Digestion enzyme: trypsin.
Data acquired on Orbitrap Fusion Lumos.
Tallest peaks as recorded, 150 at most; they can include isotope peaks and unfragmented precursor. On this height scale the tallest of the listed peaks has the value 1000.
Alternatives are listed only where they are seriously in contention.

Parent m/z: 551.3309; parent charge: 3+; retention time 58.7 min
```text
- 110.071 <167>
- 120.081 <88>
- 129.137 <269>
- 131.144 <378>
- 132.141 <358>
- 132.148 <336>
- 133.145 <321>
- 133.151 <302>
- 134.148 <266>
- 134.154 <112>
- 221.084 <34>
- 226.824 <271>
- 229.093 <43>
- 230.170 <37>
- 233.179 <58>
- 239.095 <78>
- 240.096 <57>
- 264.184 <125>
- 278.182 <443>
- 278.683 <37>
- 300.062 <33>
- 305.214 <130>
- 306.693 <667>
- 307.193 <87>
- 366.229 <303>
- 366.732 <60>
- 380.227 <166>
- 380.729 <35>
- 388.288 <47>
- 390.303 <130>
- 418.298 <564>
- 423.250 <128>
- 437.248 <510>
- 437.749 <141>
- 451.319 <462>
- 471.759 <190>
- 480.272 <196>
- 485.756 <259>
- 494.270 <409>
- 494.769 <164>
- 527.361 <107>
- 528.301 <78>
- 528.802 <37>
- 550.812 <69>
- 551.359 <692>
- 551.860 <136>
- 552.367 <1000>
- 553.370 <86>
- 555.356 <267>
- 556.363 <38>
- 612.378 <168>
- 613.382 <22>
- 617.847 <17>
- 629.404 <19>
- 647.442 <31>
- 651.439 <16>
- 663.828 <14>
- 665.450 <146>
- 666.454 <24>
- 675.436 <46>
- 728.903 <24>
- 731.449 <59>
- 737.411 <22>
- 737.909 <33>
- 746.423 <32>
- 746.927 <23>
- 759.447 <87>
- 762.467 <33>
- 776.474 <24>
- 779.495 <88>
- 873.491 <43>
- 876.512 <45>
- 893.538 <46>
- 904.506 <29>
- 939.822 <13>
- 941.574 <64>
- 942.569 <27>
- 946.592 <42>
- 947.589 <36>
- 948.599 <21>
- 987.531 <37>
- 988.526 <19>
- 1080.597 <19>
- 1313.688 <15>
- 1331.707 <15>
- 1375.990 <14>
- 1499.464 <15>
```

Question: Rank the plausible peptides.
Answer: {"[TMTpro]-LHGFNNLTK[TMTpro]": "99%"}

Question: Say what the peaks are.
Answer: 110.071 immonium H, 120.081 immonium F, 129.137 tag reporter, 131.144 tag reporter, 132.141 tag reporter, 132.148 tag reporter, 133.145 tag reporter, 133.151 tag reporter, 134.148 tag reporter, 134.154 tag reporter, 229.093 int. NN, 278.182 b(2)++, 278.683 b(2)++ iso1, 305.214 tag ion, 306.693 b(3)++, 307.193 b(3)++ iso1, 380.227 b(4)++, 380.729 b(4)++ iso1, 390.303 a(1), 418.298 b(1), 437.248 b(5)++, 437.749 b(5)++ iso1, 451.319 y(1), 485.756 b(6)-NH3++, 494.270 b(6)++, 494.769 b(6)++ iso1, 527.361 a(2), 555.356 b(2), 556.363 b(2) iso1, 612.378 b(3), 613.382 b(3) iso1, 617.847 y(8)++, 647.442 y(3)-H2O, 665.450 y(3), 666.454 y(3) iso1, 731.449 a(4), 759.447 b(4), 762.467 y(4)-NH3, 779.495 y(4), 873.491 b(5), 876.512 y(5)-NH3, 893.538 y(5), 987.531 b(6), 988.526 b(6) iso1, 1080.597 y(7)-NH3

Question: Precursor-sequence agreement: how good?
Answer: m/z calculated: 551.3307. Resulting error: +0.4 ppm.

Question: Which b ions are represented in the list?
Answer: b1, b2, b3, b4, b5 and b6.